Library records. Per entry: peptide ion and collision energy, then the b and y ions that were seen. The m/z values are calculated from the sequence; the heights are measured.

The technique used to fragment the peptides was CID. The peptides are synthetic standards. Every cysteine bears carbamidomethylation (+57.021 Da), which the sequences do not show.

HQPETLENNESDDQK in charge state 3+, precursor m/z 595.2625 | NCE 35
246.614:1% (b4^2+)
266.125:20% (b2)
275.171:27% (y2)
296.632:1% (y5^2+)
297.138:2% (b5^2+)
353.680:23% (b6^2+)
361.154:1% (y6^2+)
363.178:1% (b3)
390.198:26% (y3)
418.175:69% (y7^2+)
418.201:69% (b7^2+)
475.197:60% (y8^2+)
475.222:60% (b8^2+)
492.220:21% (b4)
505.225:29% (y4)
532.244:79% (b9^2+)
539.718:37% (y9^2+)
592.257:2% (y5)
593.268:1% (b5)
596.765:1% (b10^2+)
640.281:20% (b11^2+)
646.784:2% (y11^2+)
697.795:16% (b12^2+)
706.352:68% (b6)
721.300:53% (y6)
755.308:11% (b13^2+)
759.831:2% (y13^2+)
819.337:47% (b14^2+)
823.861:1% (y14^2+)
835.343:100% (y7)
835.394:100% (b7)
949.386:49% (y8)
949.437:49% (b8)
1063.480:5% (b9)
1078.428:10% (y9)
1191.512:1% (y10)
1192.523:1% (b10)
1394.582:1% (b12)
1509.609:1% (b13)

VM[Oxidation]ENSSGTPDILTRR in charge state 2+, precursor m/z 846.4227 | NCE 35
247.111:1% (b2)
331.220:1% (y2)
376.154:1% (b3)
432.268:2% (y3)
486.285:2% (y8^2+)
490.197:3% (b4)
514.796:4% (y9^2+)
545.352:4% (y4)
558.312:5% (y10^2+)
577.229:3% (b5)
601.828:6% (y11^2+)
658.436:100% (y5)
658.849:100% (y12^2+)
664.261:3% (b6)
721.282:2% (b7)
723.371:11% (y13^2+)
759.367:4% (b14^2+)
773.463:7% (y6)
796.888:11% (y14^2+)
822.330:10% (b8)
870.516:6% (y7)
971.563:4% (y8)
1028.585:3% (y9)
1034.410:16% (b10)
1115.617:2% (y10)
1147.494:1% (b11)
1202.649:1% (y11)
1260.578:1% (b12)
1316.692:1% (y12)
1361.625:1% (b13)
1445.734:1% (y13)
1517.726:8% (b14)

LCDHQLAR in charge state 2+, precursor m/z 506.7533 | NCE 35
175.119:10% (y1)
244.153:1% (y4^2+)
246.156:18% (y2)
263.608:1% (b4^2+)
274.122:17% (b2)
312.682:20% (y5^2+)
359.240:23% (y3)
370.196:17% (y6^2+)
384.179:1% (b6^2+)
389.149:17% (b3)
450.211:100% (y7^2+)
487.299:38% (y4)
526.208:12% (b4)
624.358:51% (y5)
654.266:15% (b5)
739.385:100% (y6)
767.350:14% (b6)
838.388:16% (b7)
899.415:7% (y7)

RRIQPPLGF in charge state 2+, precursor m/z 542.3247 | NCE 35
166.086:3% (y1)
223.108:6% (y2)
313.210:5% (b2)
326.206:4% (b5^2+)
336.192:1% (y3)
374.732:10% (b6^2+)
426.294:7% (b3)
431.275:17% (b7^2+)
433.245:9% (y4)
459.785:35% (b8^2+)
530.297:100% (y5)
554.352:21% (b4)
651.405:1% (b5)
658.356:1% (y6)
748.458:1% (b6)
771.440:1% (y7)
861.542:1% (b7)
918.563:2% (b8)
927.541:2% (y8)

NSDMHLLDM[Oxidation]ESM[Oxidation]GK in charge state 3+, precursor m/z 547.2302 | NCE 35
176.088:1% (y3^2+)
202.082:9% (b2)
204.134:2% (y2)
284.126:3% (y5^2+)
293.108:1% (b5^2+)
317.109:3% (b3)
349.650:4% (b6^2+)
351.170:3% (y3)
357.643:11% (y6^2+)
406.192:9% (b7^2+)
415.157:17% (y7^2+)
438.202:24% (y4)
448.150:3% (b4)
463.705:6% (b8^2+)
471.699:8% (y8^2+)
528.241:35% (y9^2+)
537.223:9% (b9^2+)
567.244:27% (y5)
585.209:2% (b5)
596.770:6% (y10^2+)
645.260:4% (b11^2+)
662.291:26% (y11^2+)
698.293:17% (b6)
714.280:14% (y6)
718.778:3% (b12^2+)
719.804:100% (y12^2+)
747.289:4% (b13^2+)
763.320:41% (y13^2+)
811.377:5% (b7)
829.307:12% (y7)
926.404:6% (b8)
942.391:4% (y8)
1055.475:1% (y9)
1073.439:1% (b9)
1323.574:1% (y11)

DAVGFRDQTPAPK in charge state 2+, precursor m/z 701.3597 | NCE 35
244.166:28% (y2)
286.140:1% (b3)
315.203:2% (y3)
321.184:1% (y6^2+)
343.161:1% (b4)
381.182:1% (b7^2+)
412.255:19% (y4)
445.212:1% (b8^2+)
456.749:1% (y8^2+)
490.230:1% (b5)
495.736:2% (b9^2+)
513.303:5% (y5)
530.283:2% (y9^2+)
544.262:1% (b10^2+)
558.793:9% (y10^2+)
579.781:1% (b11^2+)
608.328:10% (y11^2+)
628.307:1% (b12^2+)
641.362:24% (y6)
643.846:100% (y12^2+)
646.331:9% (b6)
756.389:4% (y7)
761.358:43% (b7)
889.416:8% (b8)
912.490:3% (y8)
990.464:35% (b9)
1059.558:2% (y9)
1087.517:1% (b10)
1116.580:7% (y10)
1158.554:83% (b11)
1215.648:1% (y11)
1255.607:1% (b12)
1286.685:1% (y12)

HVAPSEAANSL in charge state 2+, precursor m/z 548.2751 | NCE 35
219.134:7% (y2)
237.135:2% (b2)
308.172:5% (b3)
311.153:1% (b6^2+)
333.177:5% (y3)
346.672:2% (b7^2+)
382.190:7% (b8^2+)
404.214:3% (y4)
405.224:1% (b4)
439.212:5% (b9^2+)
475.251:5% (y5)
482.728:100% (b10^2+)
492.257:2% (b5)
604.294:1% (y6)
621.299:9% (b6)
691.326:1% (y7)
692.336:13% (b7)
763.373:15% (b8)
788.378:5% (y8)
859.416:1% (y9)
877.416:16% (b9)
958.484:1% (y10)
964.448:2% (b10)

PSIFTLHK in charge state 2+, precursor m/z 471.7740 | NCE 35
147.113:7% (y1)
185.092:34% (b2)
249.655:1% (y4^2+)
284.172:11% (y2)
298.176:17% (b3)
379.732:10% (y6^2+)
397.256:12% (y3)
398.721:12% (b7^2+)
423.248:17% (y7^2+)
445.245:10% (b4)
498.303:30% (y4)
546.292:4% (b5)
645.372:100% (y5)
659.376:8% (b6)
758.456:84% (y6)
796.435:41% (b7)
845.488:56% (y7)

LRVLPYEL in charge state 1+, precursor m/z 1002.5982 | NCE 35
369.261:2% (b3)
424.208:1% (y3)
482.345:4% (b4)
521.261:13% (y4)
579.398:1% (b5)
634.345:2% (y5)
742.461:5% (b6)
871.504:100% (b7)
889.514:58% (y7)

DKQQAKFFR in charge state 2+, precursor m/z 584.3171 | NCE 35
175.119:5% (y1)
244.129:1% (b2)
286.145:1% (b5^2+)
299.179:1% (y4^2+)
322.187:6% (y2)
350.193:3% (b6^2+)
372.188:1% (b3)
398.727:1% (y6^2+)
462.756:1% (y7^2+)
469.256:9% (y3)
497.261:2% (b8^2+)
500.246:1% (b4)
526.804:100% (y8^2+)
571.283:5% (b5)
597.351:1% (y4)
668.388:2% (y5)
699.378:1% (b6)
796.446:1% (y6)
846.447:3% (b7)
924.505:1% (y7)
993.515:9% (b8)
1052.600:1% (y8)

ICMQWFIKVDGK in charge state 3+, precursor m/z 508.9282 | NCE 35
147.113:1% (y1)
160.084:1% (y3^2+)
204.134:13% (y2)
274.122:13% (b2)
319.161:1% (y3)
330.208:1% (y6^2+)
403.742:2% (y7^2+)
405.162:2% (b3)
418.230:5% (y4)
496.782:8% (y8^2+)
533.221:2% (b4)
546.325:3% (y5)
554.278:1% (b8^2+)
560.811:7% (y9^2+)
626.331:100% (y10^2+)
659.409:3% (y6)
661.325:32% (b10^2+)
689.836:4% (b11^2+)
706.347:66% (y11^2+)
719.300:3% (b5)
806.477:2% (y7)
866.369:2% (b6)
979.453:4% (b7)
992.556:3% (y8)
1107.548:1% (b8)
1120.615:1% (y9)

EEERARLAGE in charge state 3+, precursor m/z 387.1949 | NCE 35
148.060:35% (y1)
205.082:100% (y2)
259.092:3% (b2)
272.622:1% (b4^2+)
273.156:1% (y5^2+)
276.119:10% (y3)
308.140:1% (b5^2+)
386.191:1% (b6^2+)
386.725:1% (y7^2+)
388.135:1% (b3)
389.203:1% (y4)
442.733:7% (b7^2+)
451.246:8% (y8^2+)
478.251:10% (b8^2+)
506.762:20% (b9^2+)
515.767:2% (y9^2+)
544.236:1% (b4)
545.304:2% (y5)
615.273:1% (b5)
616.341:1% (y6)

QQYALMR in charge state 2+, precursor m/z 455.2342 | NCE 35
175.119:12% (y1)
257.124:5% (b2)
306.159:100% (y2)
327.176:7% (y5^2+)
391.205:1% (y6^2+)
419.243:62% (y3)
420.188:11% (b3)
490.281:27% (y4)
491.225:4% (b4)
604.309:1% (b5)
653.344:35% (y5)
735.349:1% (b6)
781.403:1% (y6)